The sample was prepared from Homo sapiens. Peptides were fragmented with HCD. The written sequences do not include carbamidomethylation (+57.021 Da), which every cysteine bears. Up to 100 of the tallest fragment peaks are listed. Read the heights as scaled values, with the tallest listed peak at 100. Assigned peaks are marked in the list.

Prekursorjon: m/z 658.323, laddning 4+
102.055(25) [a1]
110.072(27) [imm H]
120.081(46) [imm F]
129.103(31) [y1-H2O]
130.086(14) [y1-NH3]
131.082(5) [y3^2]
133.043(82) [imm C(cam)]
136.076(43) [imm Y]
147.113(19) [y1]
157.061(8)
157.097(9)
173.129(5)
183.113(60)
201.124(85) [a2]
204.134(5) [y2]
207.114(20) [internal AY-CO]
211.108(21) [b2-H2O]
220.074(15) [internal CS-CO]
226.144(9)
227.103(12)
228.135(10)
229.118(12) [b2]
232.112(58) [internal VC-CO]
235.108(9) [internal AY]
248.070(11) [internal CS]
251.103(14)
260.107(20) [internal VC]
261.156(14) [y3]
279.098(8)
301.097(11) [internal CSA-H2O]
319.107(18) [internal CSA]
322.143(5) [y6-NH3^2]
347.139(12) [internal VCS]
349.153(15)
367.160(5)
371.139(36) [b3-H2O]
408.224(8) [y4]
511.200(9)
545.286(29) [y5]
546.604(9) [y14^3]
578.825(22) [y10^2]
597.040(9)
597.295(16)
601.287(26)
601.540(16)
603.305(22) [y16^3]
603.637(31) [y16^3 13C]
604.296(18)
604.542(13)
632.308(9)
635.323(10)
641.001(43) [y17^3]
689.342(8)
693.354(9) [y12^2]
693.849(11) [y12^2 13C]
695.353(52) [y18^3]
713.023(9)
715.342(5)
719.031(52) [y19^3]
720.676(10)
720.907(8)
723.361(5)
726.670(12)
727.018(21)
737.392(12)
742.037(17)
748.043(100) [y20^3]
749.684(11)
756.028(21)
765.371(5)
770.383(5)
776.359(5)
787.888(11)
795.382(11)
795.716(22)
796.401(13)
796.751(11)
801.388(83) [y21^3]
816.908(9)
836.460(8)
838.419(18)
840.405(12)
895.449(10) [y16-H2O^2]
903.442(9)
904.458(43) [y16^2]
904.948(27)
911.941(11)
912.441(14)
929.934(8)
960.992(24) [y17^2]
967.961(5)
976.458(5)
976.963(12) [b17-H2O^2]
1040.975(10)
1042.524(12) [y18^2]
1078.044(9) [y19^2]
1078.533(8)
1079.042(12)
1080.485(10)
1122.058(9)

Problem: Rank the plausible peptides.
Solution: EVCSAYLGLHDNDRRLADHFGGK
Conf.: 0.99
Other candidates: none found